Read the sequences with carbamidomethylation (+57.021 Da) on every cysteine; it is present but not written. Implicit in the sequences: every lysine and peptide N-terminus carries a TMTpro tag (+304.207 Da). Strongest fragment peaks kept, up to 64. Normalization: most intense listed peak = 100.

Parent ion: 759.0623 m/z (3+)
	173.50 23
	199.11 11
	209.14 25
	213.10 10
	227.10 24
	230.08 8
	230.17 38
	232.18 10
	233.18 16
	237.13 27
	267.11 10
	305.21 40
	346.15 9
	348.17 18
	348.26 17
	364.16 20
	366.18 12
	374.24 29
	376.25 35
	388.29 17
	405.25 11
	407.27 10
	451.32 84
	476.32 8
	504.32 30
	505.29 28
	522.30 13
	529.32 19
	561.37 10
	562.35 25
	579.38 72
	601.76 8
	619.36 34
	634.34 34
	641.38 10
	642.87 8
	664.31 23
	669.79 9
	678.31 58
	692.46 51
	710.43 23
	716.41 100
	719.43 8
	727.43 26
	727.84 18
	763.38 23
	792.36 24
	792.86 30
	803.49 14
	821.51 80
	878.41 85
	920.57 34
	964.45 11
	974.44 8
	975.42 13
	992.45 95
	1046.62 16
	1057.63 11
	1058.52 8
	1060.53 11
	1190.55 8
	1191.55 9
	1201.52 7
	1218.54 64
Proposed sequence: AEEEDNPEHVEIQK (prob. 99%)
Modified residues: only the fixed ones; Share of listed intensity explained: 71%; Bond coverage: 12 of 13; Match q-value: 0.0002; Protein match: U3 small nucleolar ribonucleoprotein protein MPP10 (Mphosph10, A6JBL1); Position in protein: 481-494; Organism: Rattus norvegicus; Order taken from the database: P7-E8
Ion assignments:
- 199.11: internal PE-CO
- 209.14: internal HV-CO
- 227.10: internal PE
- 230.08: internal DN
- 237.13: internal HV
- 267.11: internal EH
- 305.21: tag ion
- 346.15: internal PEH-H2O
- 348.17: internal EHV-H2O
- 348.26: a1
- 364.16: internal PEH
- 366.18: internal EHV
- 376.25: b1
- 451.32: y1
- 505.29: b2
- 529.32: y6++
- 561.37: y2-H2O
- 562.35: y2-NH3
- 579.38: y2
- 634.34: b3
- 669.79: b9-NH3++
- 678.31: b9++
- 692.46: y3
- 727.84: b10++
- 763.38: b4
- 792.36: b11++
- 792.86: b11++ isotope
- 803.49: y4-H2O
- 821.51: y4
- 878.41: b5
- 920.57: y5
- 964.45: a6
- 974.44: b6-H2O
- 975.42: b6-NH3
- 992.45: b6
- 1057.63: y6
- 1190.55: a8
- 1191.55: a8 isotope
- 1201.52: b8-NH3
- 1218.54: b8

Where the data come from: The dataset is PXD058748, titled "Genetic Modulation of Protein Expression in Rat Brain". The biological source of the sample is Rattus norvegicus. Sample details: material: whole brain. Enzyme used for proteolysis: trypsin. The fragmentation method was HCD, and the measurements were made on Orbitrap Fusion.